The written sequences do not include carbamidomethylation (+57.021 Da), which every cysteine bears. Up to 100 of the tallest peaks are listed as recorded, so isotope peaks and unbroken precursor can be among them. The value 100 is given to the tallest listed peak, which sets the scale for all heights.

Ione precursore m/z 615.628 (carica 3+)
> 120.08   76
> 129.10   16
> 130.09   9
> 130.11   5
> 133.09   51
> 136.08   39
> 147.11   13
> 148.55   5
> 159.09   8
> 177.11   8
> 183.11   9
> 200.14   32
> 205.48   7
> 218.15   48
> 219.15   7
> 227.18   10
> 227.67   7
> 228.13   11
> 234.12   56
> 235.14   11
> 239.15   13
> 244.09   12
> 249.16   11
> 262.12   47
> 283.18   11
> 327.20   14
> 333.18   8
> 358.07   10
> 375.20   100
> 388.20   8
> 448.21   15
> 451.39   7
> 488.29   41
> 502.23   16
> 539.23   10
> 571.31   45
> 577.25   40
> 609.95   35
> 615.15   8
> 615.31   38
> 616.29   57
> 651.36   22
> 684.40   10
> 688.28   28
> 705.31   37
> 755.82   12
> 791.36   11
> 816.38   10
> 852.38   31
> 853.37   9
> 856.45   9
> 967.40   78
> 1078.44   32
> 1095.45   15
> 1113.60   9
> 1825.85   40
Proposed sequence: NFLIYVQDFQEDDAK [confident]
PTMs: none; Molecular formula: C84H121N19O28; Matched intensity: 65%; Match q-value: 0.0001; Precursor neutral mass: 1843.862 Da
Interpreted peaks: 147.11 -> y1, 218.15 -> y2, 333.18 -> y3, 448.21 -> y4, 577.25 -> y5, 705.31 -> y6, 852.38 -> y7, 967.40 -> y8, 1095.45 -> y9, 262.12 -> b2, 375.20 -> b3, 488.29 -> b4, 651.36 -> b5, 129.10 -> y1-H2O, 130.09 -> y1-NH3, 200.14 -> y2-H2O, 688.28 -> y6-NH3, 1078.44 -> y9-NH3, 539.23 -> y9-H2O²⁺, 234.12 -> a2, 609.95 -> precursor-NH3³⁺, 227.18 -> LI internal, 228.13 -> VQ internal, 244.09 -> QD internal, 120.08 -> imm. F, 136.08 -> imm. Y

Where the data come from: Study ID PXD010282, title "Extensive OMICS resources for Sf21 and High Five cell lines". Species listed for the study: Spodoptera frugiperda and Trichoplusia ni. Sample details: strain: High Five; material: cells; extract: tryptic peptides, high pH reversed-phase prefractionated; method: MaxQuant Andromeda peak list, HCD FTMS. enzyme=trypsin. Where isotope peaks gave a fragment's charge, it was converted to its singly charged m/z.